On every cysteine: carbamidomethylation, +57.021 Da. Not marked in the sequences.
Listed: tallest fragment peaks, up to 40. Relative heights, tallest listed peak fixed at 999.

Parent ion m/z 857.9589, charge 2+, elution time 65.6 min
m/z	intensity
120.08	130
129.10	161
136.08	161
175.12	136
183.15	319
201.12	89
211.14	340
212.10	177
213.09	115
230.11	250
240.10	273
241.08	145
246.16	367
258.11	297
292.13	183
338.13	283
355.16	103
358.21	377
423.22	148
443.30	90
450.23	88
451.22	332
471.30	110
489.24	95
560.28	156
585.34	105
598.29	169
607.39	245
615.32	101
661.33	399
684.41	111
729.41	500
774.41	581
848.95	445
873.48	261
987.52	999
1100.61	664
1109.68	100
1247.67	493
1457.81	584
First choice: QEPLFINVITAQDAR, 99%
Formula: C76H123N21O24 | Theoretical neutral mass: 1713.9050 Da | Precursor error: -1.0 ppm | Bonds covered: 12 of 14 | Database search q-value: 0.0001 | From protein: Vitellogenin (PSYICH_LOCUS4159, A0A9P0GA57) | Residues: 1688-1702 | Organism: Psylliodes chrysocephalus
Identified fragments:
120.08	130	imm. F
129.10	161	unassigned
136.08	161	unassigned
175.12	136	y_1+
183.15	319	int(PL-CO)
201.12	89	unassigned
211.14	340	int(PL)
212.10	177	unassigned
213.09	115	unassigned
230.11	250	a_2+
240.10	273	b_2-H2O+
241.08	145	b_2-NH3+
246.16	367	y_2+
258.11	297	b_2+
292.13	183	unassigned
338.13	283	b_3-NH3+
355.16	103	b_3+
358.21	377	int(PLF)
423.22	148	unassigned
443.30	90	unassigned
450.23	88	b_4-H2O+
451.22	332	b_4-NH3+
471.30	110	int(PLFI)
489.24	95	y_4+
560.28	156	y_5+
585.34	105	int(PLFIN)
598.29	169	b_5-NH3+
607.39	245	unassigned
615.32	101	b_5+
661.33	399	y_6+
684.41	111	int(PLFINV)
729.41	500	y_13++
774.41	581	y_7+
848.95	445	parent-H2O++
873.48	261	y_8+
987.52	999	y_9+
1100.61	664	y_10+
1109.68	100	unassigned
1247.67	493	y_11+
1457.81	584	y_13+

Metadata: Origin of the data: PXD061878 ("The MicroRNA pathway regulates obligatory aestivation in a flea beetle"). The sample was obtained from Psylliodes chrysocephalus. Protease: trypsin. Fragmentation by HCD; spectra measured on Q Exactive.